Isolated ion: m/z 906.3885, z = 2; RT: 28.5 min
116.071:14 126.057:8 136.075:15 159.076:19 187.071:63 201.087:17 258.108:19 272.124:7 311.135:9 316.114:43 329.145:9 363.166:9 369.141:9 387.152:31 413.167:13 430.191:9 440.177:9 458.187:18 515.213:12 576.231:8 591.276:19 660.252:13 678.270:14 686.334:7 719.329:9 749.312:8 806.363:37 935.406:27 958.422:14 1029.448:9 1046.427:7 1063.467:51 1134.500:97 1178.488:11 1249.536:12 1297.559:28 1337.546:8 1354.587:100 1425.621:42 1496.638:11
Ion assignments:
136.075 → imm. Y
159.076 → a2
187.071 → b2
201.087 → EA internal
258.108 → QE internal
272.124 → EAA internal
311.135 → AQE-H2O internal
316.114 → b3
329.145 → AQE internal
363.166 → YAQ internal
369.141 → b4-H2O
387.152 → b4
430.191 → a5
440.177 → b5-H2O
458.187 → b5
515.213 → b6
591.276 → y5
660.252 → b7-H2O
678.270 → b7
719.329 → y6
749.312 → b8
806.363 → y7
935.406 → y8
1046.427 → y9-NH3
1063.467 → y9
1134.500 → y10
1297.559 → y11
1337.546 → y12-NH3
1354.587 → y12
1425.621 → y13
1496.638 → y14
Candidate: GEEAAGYAQESQREEAS
Confidence: near certain, 99%
Mods: none
Matched intensity: 89%
Cleavages seen: 11 of 16
Protein match: CaM kinase-like vesicle-associated protein (CAMKV, Q8NCB2)
Position in protein: 485-501
Protein's organism: Homo sapiens
Precursor neutral mass: 1810.762 Da
Residues whose order the peaks leave open: G1-E2, R13-S17

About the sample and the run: The biological source of the sample is Homo sapiens. Sample conditions: material: brain; extract: sarkosyl-insoluble fraction; clinical group: Parkinson's disease; method: label-free LC-MS/MS, Q Exactive Plus. Proteolysis: trypsin. Tandem mass spectra were obtained by HCD.